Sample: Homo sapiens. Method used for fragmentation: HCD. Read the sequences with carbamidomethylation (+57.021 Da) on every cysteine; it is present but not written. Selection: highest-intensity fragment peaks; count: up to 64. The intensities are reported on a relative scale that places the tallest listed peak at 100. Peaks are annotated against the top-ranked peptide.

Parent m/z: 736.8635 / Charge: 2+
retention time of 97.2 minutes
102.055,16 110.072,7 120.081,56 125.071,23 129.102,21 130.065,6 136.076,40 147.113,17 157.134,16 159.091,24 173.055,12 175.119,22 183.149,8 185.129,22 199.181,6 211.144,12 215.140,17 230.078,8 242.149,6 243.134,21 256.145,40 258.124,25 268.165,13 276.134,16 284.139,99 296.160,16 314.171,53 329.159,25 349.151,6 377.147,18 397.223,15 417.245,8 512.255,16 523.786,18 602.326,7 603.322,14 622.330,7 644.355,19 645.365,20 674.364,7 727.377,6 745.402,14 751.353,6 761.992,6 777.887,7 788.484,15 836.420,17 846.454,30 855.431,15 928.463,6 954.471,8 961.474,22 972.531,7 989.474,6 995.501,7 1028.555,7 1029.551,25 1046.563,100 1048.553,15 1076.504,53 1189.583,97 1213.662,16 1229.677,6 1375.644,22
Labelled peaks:
175.12 y1
417.25 y3
603.32 y4
674.36 y5
745.40 y6
846.45 y7
961.47 y8
1076.50 y9
1189.58 y10
1375.64 y11
284.14 b2
397.22 b3
512.26 b4
727.38 y6-H2O
256.15 a2
329.16 internal AAW
102.06 immonium E
159.09 immonium W
Suggested sequence: PWLDDTAAWIER, firm, 99%
Mods: none
Molecular formula: C68H97N17O20
Theoretical neutral mass: 1471.7096 Da
Error: +1.9 ppm
Cleavages seen: 10 of 11
Protein match: U4/U6.U5 tri-snRNP-associated protein 1 (SART1, O43290)
Protein positions: 195-206
Protein's organism: Homo sapiens
Observed mass: 1471.712 Da